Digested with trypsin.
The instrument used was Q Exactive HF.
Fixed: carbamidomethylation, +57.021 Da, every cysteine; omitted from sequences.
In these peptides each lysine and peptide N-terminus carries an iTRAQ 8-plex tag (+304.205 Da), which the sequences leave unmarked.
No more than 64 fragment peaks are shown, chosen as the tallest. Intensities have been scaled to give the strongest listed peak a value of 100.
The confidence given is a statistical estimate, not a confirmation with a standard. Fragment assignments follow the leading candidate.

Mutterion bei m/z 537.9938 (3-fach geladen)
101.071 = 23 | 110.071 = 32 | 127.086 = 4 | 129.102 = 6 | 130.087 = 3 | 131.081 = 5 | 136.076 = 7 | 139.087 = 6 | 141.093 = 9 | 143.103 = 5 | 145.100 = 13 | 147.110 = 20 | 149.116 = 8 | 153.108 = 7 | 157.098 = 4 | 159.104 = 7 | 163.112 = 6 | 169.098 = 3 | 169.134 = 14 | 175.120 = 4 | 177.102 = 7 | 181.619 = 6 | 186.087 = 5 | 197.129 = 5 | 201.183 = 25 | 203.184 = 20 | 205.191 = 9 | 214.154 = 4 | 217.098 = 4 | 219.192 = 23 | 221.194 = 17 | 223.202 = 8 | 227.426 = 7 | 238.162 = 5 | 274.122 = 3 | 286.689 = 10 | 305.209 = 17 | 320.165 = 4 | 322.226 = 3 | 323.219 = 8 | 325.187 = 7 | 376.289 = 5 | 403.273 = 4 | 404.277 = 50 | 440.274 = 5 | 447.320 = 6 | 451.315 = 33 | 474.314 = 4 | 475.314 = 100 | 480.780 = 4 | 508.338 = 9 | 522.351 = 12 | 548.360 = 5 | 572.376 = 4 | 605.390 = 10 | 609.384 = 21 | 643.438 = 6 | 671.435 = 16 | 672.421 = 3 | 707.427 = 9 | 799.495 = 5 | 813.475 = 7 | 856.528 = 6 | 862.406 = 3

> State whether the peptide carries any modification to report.
No, nothing to report.

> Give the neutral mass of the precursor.
1610.960 Da; that is (m/z − 1.00728) times 3.

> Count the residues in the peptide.
10 residues.

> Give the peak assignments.
451.315 → y1
522.351 → y2
609.384 → y3
813.475 → y5
404.277 → b1
475.314 → b2
572.376 → b3
671.435 → b4
799.495 → b5
856.528 → b6
376.289 → a1
447.320 → a2
643.438 → a4
325.187 → PVQ internal
101.071 → Imm-Q
305.209 → cleaved tag

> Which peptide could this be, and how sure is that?
VAPVQGFSAK
P(correct): 0.99
Lower-ranked matches: none close

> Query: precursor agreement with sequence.
m/z (calc) = 537.9941; error = -0.6 ppm.

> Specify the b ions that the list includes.
b1, b2, b3, b4, b5 and b6.

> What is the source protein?
Cytochrome c oxidase subunit 4 (LOC102188434, A0A452EEG7), residues 150 to 159.